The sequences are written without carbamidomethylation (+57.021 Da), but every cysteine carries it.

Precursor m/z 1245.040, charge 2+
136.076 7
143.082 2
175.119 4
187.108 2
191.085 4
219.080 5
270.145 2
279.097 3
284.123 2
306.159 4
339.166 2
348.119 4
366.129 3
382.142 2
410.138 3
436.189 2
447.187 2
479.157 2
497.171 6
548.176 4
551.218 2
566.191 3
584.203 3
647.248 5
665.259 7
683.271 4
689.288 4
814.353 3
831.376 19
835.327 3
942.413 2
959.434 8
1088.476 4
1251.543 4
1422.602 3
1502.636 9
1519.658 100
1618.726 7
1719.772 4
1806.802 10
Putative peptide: SMYDSVSTVPGNYEQPANNEMR [high]
Modified residues: none | Molecular formula: C103H157N29O39S2 | Theoretical neutral mass: 2488.0635 Da | Source protein: SFRICE_020470 (LOC118262469, A0A2H1W7U5) | Order not fixed by the main ion series: S1-M2, G11-N12, P16-E20
Peak identities:
ion	m/z
imm. Y	136.076
y1	175.119
internal-SV	187.108
a2	191.085
b2	219.080
internal-YD	279.097
y2	306.159
internal-YDS-H2O	348.119
internal-YDS	366.129
b3	382.142
internal-MYD	410.138
b4-H2O	479.157
b4	497.171
b5-H2O	566.191
b5	584.203
b6-H2O	665.259
b6	683.271
internal-PGNYEQ	689.288
y7-NH3	814.353
y7	831.376
y8-NH3	942.413
y8	959.434
y9	1088.476
y10	1251.543
y12	1422.602
y13-NH3	1502.636
y13	1519.658
y14	1618.726
y15	1719.772
y16	1806.802

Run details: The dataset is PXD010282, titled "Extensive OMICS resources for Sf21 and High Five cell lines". Species in the dataset: Spodoptera frugiperda and Trichoplusia ni. Conditions of this sample: strain: Sf21; material: cells; extract: tryptic peptides, high pH reversed-phase prefractionated; method: MaxQuant Andromeda peak list, HCD FTMS. Digested with trypsin. Where isotope peaks gave a fragment's charge, it was converted to its singly charged m/z.